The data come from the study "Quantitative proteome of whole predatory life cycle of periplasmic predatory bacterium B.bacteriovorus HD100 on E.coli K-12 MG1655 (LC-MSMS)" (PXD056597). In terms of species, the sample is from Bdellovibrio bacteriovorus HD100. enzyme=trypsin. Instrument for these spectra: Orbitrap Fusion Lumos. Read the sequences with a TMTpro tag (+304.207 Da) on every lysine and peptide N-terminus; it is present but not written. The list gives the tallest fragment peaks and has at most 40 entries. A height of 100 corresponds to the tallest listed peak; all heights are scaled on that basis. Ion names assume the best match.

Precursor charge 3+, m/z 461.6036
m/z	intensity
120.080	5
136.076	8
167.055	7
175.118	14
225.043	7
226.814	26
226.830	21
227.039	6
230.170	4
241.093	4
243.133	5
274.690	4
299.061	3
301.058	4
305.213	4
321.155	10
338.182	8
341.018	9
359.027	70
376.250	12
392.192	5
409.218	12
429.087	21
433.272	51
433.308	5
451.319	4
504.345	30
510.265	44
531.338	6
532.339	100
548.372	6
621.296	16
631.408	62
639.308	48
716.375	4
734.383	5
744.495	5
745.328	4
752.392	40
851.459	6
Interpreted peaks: 136.076 = imm Y, 175.118 = y1, 243.133 = int(LE), 305.213 = intact tag, 321.155 = y2-NH3, 338.182 = y2, 376.250 = b1, 392.192 = y3-NH3, 409.218 = y3, 433.272 = b2, 504.345 = a3, 510.265 = y4, 532.339 = b3, 621.296 = y5-H2O, 631.408 = b4, 639.308 = y5, 734.383 = y6-H2O, 744.495 = b5, 752.392 = y6, 851.459 = y7
Putative peptide: AGVVLETAYR - firm
Mods: only the fixed ones
Formula: C56[13C]7H104N14[15N]2O18
Explained intensity: 69%
Bond coverage: 9 of 9
Observed mass: 1381.789 Da
Order not fixed by the main ion series: none